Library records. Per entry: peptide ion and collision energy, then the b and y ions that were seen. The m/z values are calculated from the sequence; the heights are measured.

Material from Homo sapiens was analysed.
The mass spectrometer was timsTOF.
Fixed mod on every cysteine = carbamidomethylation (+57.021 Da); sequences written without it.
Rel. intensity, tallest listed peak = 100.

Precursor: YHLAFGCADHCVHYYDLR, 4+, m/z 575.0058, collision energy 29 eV
```text
566.293; 100 "y4"
433.711; 67 "y6++"
833.348; 54 "y13++"
724.822; 48 "y11++"
804.838; 48 "y12++"
965.484; 48 "y7"
403.230; 47 "y3"
689.341; 39 "b6"
631.790; 38 "y9++"
1125.515; 34 "y8"
288.203; 33 "y2"
729.357; 30 "y5"
866.416; 29 "y6"
301.130; 28 "b2"
1035.435; 26 "b9"
586.751; 6 "b10++"
```

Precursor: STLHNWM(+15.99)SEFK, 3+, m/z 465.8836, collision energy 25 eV
```text
604.282; 100 "y9++"
294.181; 87 "y2"
547.740; 61 "y8++"
553.273; 55 "b5"
739.352; 53 "b6"
510.256; 50 "y4"
654.806; 46 "y10++"
957.413; 26 "y7"
```

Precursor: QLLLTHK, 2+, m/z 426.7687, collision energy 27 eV
```text
498.303; 100 "y4"
611.388; 92 "y5"
284.172; 51 "y2"
724.472; 41 "y6"
706.425; 40 "b6"
385.219; 36 "y3"
```

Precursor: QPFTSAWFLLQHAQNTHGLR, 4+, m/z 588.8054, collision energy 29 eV
```text
637.839; 100 "y11++"
767.916; 99 "y13++"
482.283; 98 "y4"
694.381; 89 "y12++"
764.391; 78 "b13++"
581.297; 70 "y10++"
896.470; 63 "y8"
818.383; 54 "b7"
517.268; 50 "y9++"
345.224; 50 "y3"
1033.529; 44 "y9"
939.990; 42 "y16++"
825.433; 40 "y7"
896.474; 35 "y15++"
561.267; 34 "b5"
```

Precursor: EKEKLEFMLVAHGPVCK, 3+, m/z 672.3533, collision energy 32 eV
```text
624.339; 100 "b10++"
349.176; 90 "y6++"
629.825; 77 "y11++"
750.889; 71 "y13++"
258.145; 69 "b2"
756.898; 65 "b13++"
1318.708; 60 "b11"
387.187; 59 "b3"
515.282; 58 "b4"
697.345; 58 "y6"
560.286; 56 "y5"
879.458; 54 "y15++"
503.265; 52 "y4"
1247.670; 50 "b10"
867.451; 47 "y8"
757.409; 44 "b6"
768.382; 33 "y7"
434.229; 32 "y8++"
628.366; 30 "b5"
980.535; 8 "y9"
```

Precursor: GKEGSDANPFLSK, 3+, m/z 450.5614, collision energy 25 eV
```text
591.350; 100 "y5"
494.297; 64 "y4"
574.247; 51 "b6"
459.220; 49 "b5"
978.489; 41 "y9"
705.393; 39 "y6"
347.229; 38 "y3"
645.284; 29 "b7"
759.327; 21 "b8"
```

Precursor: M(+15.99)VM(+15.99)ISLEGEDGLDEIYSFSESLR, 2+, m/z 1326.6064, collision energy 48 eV
```text
836.389; 100 "b7"
1137.480; 87 "b10"
507.231; 83 "b4"
1230.600; 77 "y10"
825.410; 70 "y7"
893.411; 69 "b8"
591.310; 65 "y5"
738.378; 49 "y6"
594.263; 40 "b5"
988.473; 14 "y8"
```